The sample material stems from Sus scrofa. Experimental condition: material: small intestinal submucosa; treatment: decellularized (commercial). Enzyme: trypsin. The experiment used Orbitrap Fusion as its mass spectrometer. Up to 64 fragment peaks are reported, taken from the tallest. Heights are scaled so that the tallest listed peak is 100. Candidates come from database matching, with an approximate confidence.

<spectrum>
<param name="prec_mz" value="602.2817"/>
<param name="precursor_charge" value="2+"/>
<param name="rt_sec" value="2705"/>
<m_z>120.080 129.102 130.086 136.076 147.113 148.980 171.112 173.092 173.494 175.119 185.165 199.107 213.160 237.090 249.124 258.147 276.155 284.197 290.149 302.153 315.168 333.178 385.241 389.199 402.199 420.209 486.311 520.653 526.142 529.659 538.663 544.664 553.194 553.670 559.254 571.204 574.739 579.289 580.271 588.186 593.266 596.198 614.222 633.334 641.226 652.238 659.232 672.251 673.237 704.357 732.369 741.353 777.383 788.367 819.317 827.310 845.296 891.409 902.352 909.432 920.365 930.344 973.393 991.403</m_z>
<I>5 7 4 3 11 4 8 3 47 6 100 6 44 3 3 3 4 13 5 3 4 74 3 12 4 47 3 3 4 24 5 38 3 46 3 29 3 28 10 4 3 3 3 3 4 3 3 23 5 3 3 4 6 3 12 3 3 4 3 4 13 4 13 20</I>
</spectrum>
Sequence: VIATFTC(+47.98)SGEK
Estimated probability: 90%
Formula: C50H82N12O20S; Calculated monoisotopic mass: 1202.5489 Da; Explained intensity: 57%; Source protein: 4-trimethylaminobutyraldehyde dehydrogenase (ALDH9A1, Q29228); Location: 39-49; Residues whose order the peaks leave open: V1-I2
Ions assigned:
F immonium: 120.080
y(1)-H2O: 129.102
y(1)-NH3: 130.086
y(1): 147.113
internal-AT: 173.092
a(2): 185.165
b(2): 213.160
internal-TF: 249.124
y(2)-H2O: 258.147
y(2): 276.155
b(3): 284.197
y(3)-H2O: 315.168
y(3): 333.178
b(4): 385.241
y(4)-H2O: 402.199
y(4): 420.209
y(5)-H2O: 553.194
y(5): 571.204
y(6): 672.251
y(7): 819.317
y(8)-H2O: 902.352
y(8): 920.365
y(9)-H2O: 973.393
y(9): 991.403